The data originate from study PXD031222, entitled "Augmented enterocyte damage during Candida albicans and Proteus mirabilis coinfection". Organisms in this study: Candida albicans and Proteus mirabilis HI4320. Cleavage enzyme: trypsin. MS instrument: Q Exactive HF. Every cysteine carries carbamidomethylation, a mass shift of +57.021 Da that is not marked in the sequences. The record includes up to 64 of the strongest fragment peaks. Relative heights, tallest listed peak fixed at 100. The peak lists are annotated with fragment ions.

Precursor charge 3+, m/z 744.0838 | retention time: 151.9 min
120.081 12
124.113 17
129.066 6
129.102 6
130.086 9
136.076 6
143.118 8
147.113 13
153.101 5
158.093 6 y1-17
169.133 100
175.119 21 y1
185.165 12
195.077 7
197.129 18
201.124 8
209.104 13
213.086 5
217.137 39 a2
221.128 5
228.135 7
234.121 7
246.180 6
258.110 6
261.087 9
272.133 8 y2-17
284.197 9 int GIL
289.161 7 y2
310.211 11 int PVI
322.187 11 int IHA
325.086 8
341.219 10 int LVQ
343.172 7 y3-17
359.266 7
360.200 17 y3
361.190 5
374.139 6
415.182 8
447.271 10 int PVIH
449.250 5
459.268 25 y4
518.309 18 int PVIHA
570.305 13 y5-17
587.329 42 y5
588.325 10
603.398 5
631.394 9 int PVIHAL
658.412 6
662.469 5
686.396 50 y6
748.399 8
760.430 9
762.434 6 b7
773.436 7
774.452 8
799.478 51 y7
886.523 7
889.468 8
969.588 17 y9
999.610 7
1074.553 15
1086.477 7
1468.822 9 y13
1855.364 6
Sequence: LMPVIHALEEQGILVQVANR
Confidence: 90%
Calculated monoisotopic mass: 2229.2304 Da
Precursor mass error: -0.4 ppm
Explained intensity: 48%
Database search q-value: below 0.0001
Protein: 23S rRNA (guanosine-2'-O-)-methyltransferase RlmB (rlmB, B4F274)
Location: 37-56
Neutral mass: 2229.230 Da
Order not fixed by the main ion series: L1-A7, L8-Q11, G12-I13
Another precursor seems to contribute: NPM[Oxidation]ELIDIADLVK (2+), giving y1 147.113, y2 246.180, y3 359.266, y6 658.412, y7 773.436, y8 886.523, y9 999.610